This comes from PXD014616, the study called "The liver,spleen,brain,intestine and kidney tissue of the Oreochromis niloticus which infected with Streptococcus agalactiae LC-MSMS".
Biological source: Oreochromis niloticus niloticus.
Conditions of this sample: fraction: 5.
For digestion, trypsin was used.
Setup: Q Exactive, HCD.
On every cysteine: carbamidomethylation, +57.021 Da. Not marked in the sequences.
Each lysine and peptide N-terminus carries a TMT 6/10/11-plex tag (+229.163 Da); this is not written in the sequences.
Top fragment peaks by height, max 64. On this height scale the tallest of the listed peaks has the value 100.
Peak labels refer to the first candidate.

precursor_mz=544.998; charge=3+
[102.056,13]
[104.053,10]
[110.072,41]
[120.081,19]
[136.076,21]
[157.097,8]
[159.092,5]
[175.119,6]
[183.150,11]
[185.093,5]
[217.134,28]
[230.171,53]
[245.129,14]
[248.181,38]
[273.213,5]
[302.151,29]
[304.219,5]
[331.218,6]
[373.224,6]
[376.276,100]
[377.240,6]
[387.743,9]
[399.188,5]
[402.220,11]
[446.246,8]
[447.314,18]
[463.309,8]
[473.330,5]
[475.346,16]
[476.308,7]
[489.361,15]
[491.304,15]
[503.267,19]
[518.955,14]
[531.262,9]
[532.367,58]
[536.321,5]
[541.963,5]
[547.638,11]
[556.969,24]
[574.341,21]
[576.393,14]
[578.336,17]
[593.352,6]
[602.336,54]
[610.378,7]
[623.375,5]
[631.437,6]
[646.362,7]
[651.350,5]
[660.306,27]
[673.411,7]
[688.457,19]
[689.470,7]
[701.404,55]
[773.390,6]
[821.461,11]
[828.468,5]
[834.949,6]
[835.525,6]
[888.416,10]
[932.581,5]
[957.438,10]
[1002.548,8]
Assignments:
mz,ion
376.276,y1 +K
475.346,y2 +V
532.367,y3 +G
631.437,y4 +V
688.457,y5 +G
835.525,y6 +F
932.581,y7 +P
331.218,b1 +T
446.246,b2 +D
503.267,b3 +G
602.336,b4 +V
701.404,b5 +V
1002.548,b8 +PFG
574.341,a4
673.411,a5
302.151,internal-PFG
120.081,imm(F)
230.171,cleaved tag
Top candidate: TDGVVPFGVGVK (99%)
PTMs: only the fixed ones
Formula: C70[13C]8H127N15[15N]2O20
Explained intensity: 48%
Protein: Collagen type VI alpha 3 chain (COL6A3, A0A669BIT2)
Residues: 980-991
Organism: Oreochromis niloticus
Residues whose order the peaks leave open: none